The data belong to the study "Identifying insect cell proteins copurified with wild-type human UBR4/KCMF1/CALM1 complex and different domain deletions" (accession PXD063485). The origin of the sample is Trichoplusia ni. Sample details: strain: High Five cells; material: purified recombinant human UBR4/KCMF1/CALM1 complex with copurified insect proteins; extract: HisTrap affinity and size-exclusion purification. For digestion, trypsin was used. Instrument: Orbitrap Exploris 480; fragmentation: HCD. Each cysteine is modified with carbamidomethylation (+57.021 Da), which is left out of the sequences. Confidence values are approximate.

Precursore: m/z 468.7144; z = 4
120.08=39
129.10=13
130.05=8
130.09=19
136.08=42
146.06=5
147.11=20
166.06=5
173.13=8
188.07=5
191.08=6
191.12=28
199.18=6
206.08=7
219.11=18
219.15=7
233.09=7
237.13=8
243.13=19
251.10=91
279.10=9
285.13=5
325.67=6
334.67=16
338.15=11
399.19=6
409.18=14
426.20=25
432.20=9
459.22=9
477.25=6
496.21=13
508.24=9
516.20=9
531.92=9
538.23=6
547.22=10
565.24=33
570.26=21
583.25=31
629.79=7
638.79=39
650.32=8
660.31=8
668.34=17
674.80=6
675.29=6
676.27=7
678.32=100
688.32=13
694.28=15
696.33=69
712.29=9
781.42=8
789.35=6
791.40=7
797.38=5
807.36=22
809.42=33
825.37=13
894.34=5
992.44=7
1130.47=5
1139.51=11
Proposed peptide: DYAFVHFEDRDCAVK (0.99)
Modified residues: only the fixed ones; Formula: C83H118N22O26S; Intensity explained: 41%; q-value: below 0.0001; Protein: Heterogeneous nuclear ribonucleoprotein R (LOC113496737, A0A7E5VUB5); Residues: 375-389; Taxon: Trichoplusia ni; Measured neutral mass: 1870.828 Da; Order not fixed by the main ion series: D1-Y2, D9-D11, C12-V14
Matched peaks: imm(F) 120.08 | y1-H2O 129.10 | y1-NH3 130.09 | imm(Y) 136.08 | y1 147.11 | a2 251.10 | b2 279.10 | y13(4+) 399.19 | y10(3+) 426.20 | y7(2+) 432.20 | y11(3+) 459.22 | y4 477.25 | b8-H2O(2+) 496.21 | y12(3+) 508.24 | internal EDRD 516.20 | y13(3+) 531.92 | y9(2+) 570.26 | y10-H2O(2+) 629.79 | y10(2+) 638.79 | y11(2+) 688.32 | y13(2+) 797.38 | y8 992.44 | y9 1139.51